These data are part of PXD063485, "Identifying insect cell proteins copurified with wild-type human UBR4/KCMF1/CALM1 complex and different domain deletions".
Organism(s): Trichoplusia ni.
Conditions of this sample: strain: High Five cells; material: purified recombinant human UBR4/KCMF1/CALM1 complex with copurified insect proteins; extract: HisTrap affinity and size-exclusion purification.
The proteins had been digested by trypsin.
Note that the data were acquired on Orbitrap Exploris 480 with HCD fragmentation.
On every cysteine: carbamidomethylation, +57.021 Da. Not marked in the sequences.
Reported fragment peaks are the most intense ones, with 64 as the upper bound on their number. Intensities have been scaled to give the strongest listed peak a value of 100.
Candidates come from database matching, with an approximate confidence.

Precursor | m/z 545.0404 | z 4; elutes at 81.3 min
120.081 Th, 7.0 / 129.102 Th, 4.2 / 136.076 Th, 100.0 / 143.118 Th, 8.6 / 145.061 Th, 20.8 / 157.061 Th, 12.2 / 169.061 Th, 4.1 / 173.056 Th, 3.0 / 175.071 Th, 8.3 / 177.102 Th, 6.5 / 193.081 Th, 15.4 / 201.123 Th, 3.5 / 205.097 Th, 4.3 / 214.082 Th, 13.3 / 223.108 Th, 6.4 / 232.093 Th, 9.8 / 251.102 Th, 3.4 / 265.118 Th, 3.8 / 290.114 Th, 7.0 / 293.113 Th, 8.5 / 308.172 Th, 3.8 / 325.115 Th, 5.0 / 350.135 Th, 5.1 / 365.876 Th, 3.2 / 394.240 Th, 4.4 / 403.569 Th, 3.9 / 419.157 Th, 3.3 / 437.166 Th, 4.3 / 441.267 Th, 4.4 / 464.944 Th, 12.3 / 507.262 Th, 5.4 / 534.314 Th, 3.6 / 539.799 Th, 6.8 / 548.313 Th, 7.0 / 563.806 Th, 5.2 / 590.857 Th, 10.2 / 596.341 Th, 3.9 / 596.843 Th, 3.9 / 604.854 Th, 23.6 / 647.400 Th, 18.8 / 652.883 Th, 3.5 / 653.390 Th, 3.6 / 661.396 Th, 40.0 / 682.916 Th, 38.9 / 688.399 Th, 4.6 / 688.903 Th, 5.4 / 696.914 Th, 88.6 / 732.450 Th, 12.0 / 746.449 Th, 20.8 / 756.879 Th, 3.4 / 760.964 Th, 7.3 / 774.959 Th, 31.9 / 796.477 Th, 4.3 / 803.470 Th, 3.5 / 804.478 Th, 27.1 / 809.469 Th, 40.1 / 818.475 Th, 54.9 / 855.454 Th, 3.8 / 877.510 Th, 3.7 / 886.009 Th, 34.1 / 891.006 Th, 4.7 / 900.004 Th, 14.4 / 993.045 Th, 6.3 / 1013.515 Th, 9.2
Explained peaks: {"y2": 193.081, "b3": 308.172, "b9^2": 548.313, "b9^3": 365.876, "b10^2": 604.854, "b10^3": 403.569, "b11^2": 661.396, "b11^3": 441.267, "b12^2": 696.914, "b12^3": 464.944, "b13^2": 746.449, "b14^2": 774.959, "b15^2": 818.475, "b16^2": 900.004, "b18^2": 993.045, "y2-18": 175.071, "y3-18": 232.093, "b9-17^2": 539.799, "b10-17^2": 596.341, "b11-17^2": 652.883, "b12-17^2": 688.399, "b15-18^2": 809.469, "b16-18^2": 891.006, "a2": 143.118, "internal GS": 145.061, "internal SY-28": 223.108, "internal SY": 251.102, "internal YE-28": 265.118, "internal YE": 293.113, "internal YEG": 350.135, "internal GSYE": 437.166, "immonium F": 120.081, "immonium Y": 136.076, "b10-17^2+i": 596.843, "b11-17^2+i": 653.390, "b12-17^2+i": 688.903}
Candidate: GLHFTRRNLLLAVGSYEGSS - very high
Mods: none; Mass error: -2.9 ppm; Explained intensity: 69%; Backbone bonds with an ion: 10 of 19; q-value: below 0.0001; Observed mass: 2176.132 Da; Stretches of unproven order: G1-H3, F4-L9, E17-G18